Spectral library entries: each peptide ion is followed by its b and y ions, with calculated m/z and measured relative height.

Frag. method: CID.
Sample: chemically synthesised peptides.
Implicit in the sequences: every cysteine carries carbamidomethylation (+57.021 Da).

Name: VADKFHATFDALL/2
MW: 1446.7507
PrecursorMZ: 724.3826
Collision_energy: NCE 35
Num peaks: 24
245.186 1 y(2)
286.140 2 b(3)
414.235 1 b(4)
435.727 1 b(8)^2+
517.769 2 y(9)^2+
561.303 3 b(5)
566.775 12 b(10)^2+
578.318 2 y(5)
581.816 2 y(10)^2+
602.293 39 b(11)^2+
639.330 4 y(11)^2+
658.835 100 b(12)^2+
674.848 3 y(12)^2+
679.366 4 y(6)
698.362 10 b(6)
750.403 2 y(7)
769.399 8 b(7)
870.447 6 b(8)
887.462 4 y(8)
1017.515 5 b(9)
1034.531 5 y(9)
1132.542 6 b(10)
1162.625 2 y(10)
1203.579 6 b(11)

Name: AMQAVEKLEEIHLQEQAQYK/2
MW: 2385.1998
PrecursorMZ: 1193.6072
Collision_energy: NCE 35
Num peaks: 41
402.181 5 b(4)
438.235 2 y(3)
501.249 5 b(5)
509.272 7 y(4)
621.824 2 b(11)^2+
630.292 8 b(6)
637.330 9 y(5)
758.387 3 b(7)
766.373 16 y(6)
810.924 1 b(14)^2+
871.471 24 b(8)
875.446 4 b(15)^2+
878.965 10 y(14)^2+
894.432 26 y(7)
939.475 5 b(16)^2+
943.486 10 y(15)^2+
974.993 7 b(17)^2+
993.021 7 y(16)^2+
1000.513 23 b(9)
1007.516 40 y(8)
1028.539 10 y(17)^2+
1039.023 28 b(18)^2+
1092.568 3 y(18)^2+
1120.554 28 b(19)^2+
1129.556 50 b(10)
1144.575 100 y(9)
1158.089 2 y(19)^2+
1242.640 31 b(11)
1257.659 40 y(10)
1379.699 38 b(12)
1386.701 34 y(11)
1492.783 40 b(13)
1515.744 42 y(12)
1620.841 22 b(14)
1628.828 43 y(13)
1749.884 20 b(15)
1756.923 19 y(14)
1877.943 11 b(16)
1885.965 12 y(15)
1948.980 12 b(17)
1985.034 4 y(16)

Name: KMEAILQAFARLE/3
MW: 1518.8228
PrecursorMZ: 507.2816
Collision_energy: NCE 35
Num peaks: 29
148.060 4 y(1)
230.615 1 b(4)^2+
244.645 3 y(4)^2+
260.143 1 b(2)
261.145 21 y(2)
318.179 25 y(5)^2+
343.699 17 b(6)^2+
353.698 15 y(6)^2+
389.185 4 b(3)
407.728 46 b(7)^2+
417.246 36 y(3)
443.247 61 b(8)^2+
460.222 11 b(4)
474.269 41 y(8)^2+
488.283 76 y(4)
516.781 16 b(9)^2+
530.811 2 y(9)^2+
552.299 15 b(10)^2+
566.330 4 y(10)^2+
573.307 46 b(5)
630.851 59 y(11)^2+
635.351 74 y(5)
686.391 100 b(6)
686.892 55 b(12)^2+
696.371 11 y(12)^2+
706.388 53 y(6)
814.449 17 b(7)
834.447 5 y(7)
885.486 16 b(8)

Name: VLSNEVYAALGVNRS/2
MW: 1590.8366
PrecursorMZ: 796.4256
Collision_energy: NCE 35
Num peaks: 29
262.151 2 y(2)
358.706 2 y(7)^2+
376.194 22 y(3)
414.235 1 b(4)
475.262 14 y(4)
475.756 3 y(9)^2+
525.291 4 y(10)^2+
532.284 100 y(5)
543.277 8 b(5)
642.346 17 b(6)
645.368 40 y(6)
646.833 2 y(12)^2+
690.349 8 y(13)^2+
716.405 42 y(7)
743.904 70 b(14)^2+
746.891 4 y(14)^2+
787.442 49 y(8)
805.409 3 b(7)
876.446 13 b(8)
947.483 24 b(9)
950.505 67 y(9)
1049.574 27 y(10)
1060.567 44 b(10)
1117.589 11 b(11)
1178.616 4 y(11)
1216.657 20 b(12)
1292.659 4 y(12)
1330.700 3 b(13)
1379.691 8 y(13)

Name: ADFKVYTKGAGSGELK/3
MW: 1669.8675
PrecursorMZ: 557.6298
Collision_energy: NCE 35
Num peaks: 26
231.621 3 b(4)^2+
260.197 48 y(2)
423.738 16 y(9)^2+
446.261 10 y(4)
462.235 6 b(4)
474.261 13 y(10)^2+
477.258 3 b(8)^2+
505.769 6 b(9)^2+
533.293 10 y(5)
541.287 6 b(10)^2+
561.303 6 b(5)
590.314 32 y(6)
605.327 71 y(12)^2+
613.314 29 b(12)^2+
661.352 19 y(7)
669.375 42 y(13)^2+
706.346 100 b(14)^2+
718.373 90 y(8)
724.366 19 b(6)
742.909 39 y(14)^2+
762.888 10 b(15)^2+
800.422 6 y(15)^2+
825.414 19 b(7)
846.468 6 y(9)
947.516 3 y(10)
953.509 6 b(8)

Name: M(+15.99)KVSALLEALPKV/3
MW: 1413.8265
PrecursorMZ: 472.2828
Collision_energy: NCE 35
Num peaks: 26
228.663 1 y(4)^2+
246.181 3 y(2)
276.138 2 b(2)
323.683 5 b(6)^2+
328.703 13 y(6)^2+
343.234 61 y(3)
375.206 1 b(3)
380.225 42 b(7)^2+
385.245 14 y(7)^2+
441.787 1 y(8)^2+
444.747 100 b(8)^2+
456.318 32 y(4)
480.265 30 b(9)^2+
520.821 2 y(10)^2+
527.355 53 y(5)
533.275 3 b(5)
536.807 70 b(10)^2+
585.334 4 b(11)^2+
646.359 29 b(6)
649.381 33 b(12)^2+
656.398 34 y(6)
759.443 15 b(7)
769.482 5 y(7)
888.486 1 b(8)
959.523 4 b(9)
1072.607 2 b(10)

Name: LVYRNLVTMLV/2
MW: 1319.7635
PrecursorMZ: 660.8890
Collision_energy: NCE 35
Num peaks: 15
231.170 6 y(2)
362.211 2 y(3)
463.258 9 y(4)
480.287 4 b(8)^2+
532.324 7 b(4)
545.807 46 b(9)^2+
554.813 1 y(9)^2+
562.327 3 y(5)
602.350 100 b(10)^2+
646.367 1 b(5)
759.451 4 b(6)
858.520 27 b(7)
959.567 11 b(8)
1090.608 28 b(9)
1108.618 2 y(9)

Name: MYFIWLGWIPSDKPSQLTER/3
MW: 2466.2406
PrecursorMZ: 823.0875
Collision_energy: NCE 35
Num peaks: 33
295.111 5 b(2)
415.722 2 y(7)^2+
442.180 16 b(3)
479.769 2 y(8)^2+
518.293 2 y(4)
537.283 4 y(9)^2+
555.264 8 b(4)
580.799 2 y(10)^2+
629.325 56 y(11)^2+
646.352 2 y(5)
685.867 18 y(12)^2+
733.384 5 y(6)
741.343 12 b(5)
778.907 28 y(13)^2+
807.418 100 y(14)^2+
830.437 7 y(7)
854.427 19 b(6)
863.960 37 y(15)^2+
867.939 2 b(14)^2+
911.448 9 b(7)
956.999 82 y(16)^2+
958.532 22 y(8)
975.485 2 b(16)^2+
1013.541 33 y(17)^2+
1032.027 2 b(17)^2+
1087.076 68 y(18)^2+
1097.528 9 b(8)
1147.072 3 b(19)^2+
1160.591 3 y(10)
1168.607 8 y(19)^2+
1210.612 13 b(9)
1257.643 2 y(11)
1307.665 1 b(10)

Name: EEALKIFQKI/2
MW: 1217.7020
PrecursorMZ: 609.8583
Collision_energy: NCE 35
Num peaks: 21
259.092 15 b(2)
260.197 45 y(2)
330.130 22 b(3)
342.700 1 b(6)^2+
388.255 12 y(3)
388.755 23 y(6)^2+
443.214 12 b(4)
445.297 7 y(7)^2+
480.816 93 y(8)^2+
535.324 73 y(4)
544.311 100 b(9)^2+
545.337 48 y(9)^2+
571.309 10 b(5)
648.408 73 y(5)
684.393 35 b(6)
776.503 73 y(6)
831.461 22 b(7)
889.587 26 y(7)
959.520 52 b(8)
960.624 56 y(8)
1087.615 7 b(9)

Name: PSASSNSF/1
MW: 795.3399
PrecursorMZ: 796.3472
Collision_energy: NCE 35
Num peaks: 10
253.118 3 y(2)
256.129 3 b(3)
343.161 18 b(4)
367.161 13 y(3)
430.193 21 b(5)
541.225 13 y(5)
544.236 48 b(6)
612.262 85 y(6)
631.268 100 b(7)
699.294 11 y(7)

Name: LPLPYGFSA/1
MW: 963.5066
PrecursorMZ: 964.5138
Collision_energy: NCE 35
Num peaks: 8
381.177 1 y(4)
544.240 1 y(5)
584.344 4 b(5)
641.366 100 b(6)
754.377 15 y(7)
788.434 26 b(7)
851.430 6 y(8)
875.466 7 b(8)

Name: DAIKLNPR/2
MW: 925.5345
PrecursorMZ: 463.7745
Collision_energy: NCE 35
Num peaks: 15
175.119 4 y(1)
187.071 11 b(2)
272.172 19 y(2)
300.155 10 b(3)
314.200 31 y(5)^2+
370.742 38 y(6)^2+
376.719 2 b(7)^2+
386.215 36 y(3)
406.261 71 y(7)^2+
428.250 5 b(4)
499.299 100 y(4)
541.334 8 b(5)
627.394 73 y(5)
655.377 6 b(6)
740.478 7 y(6)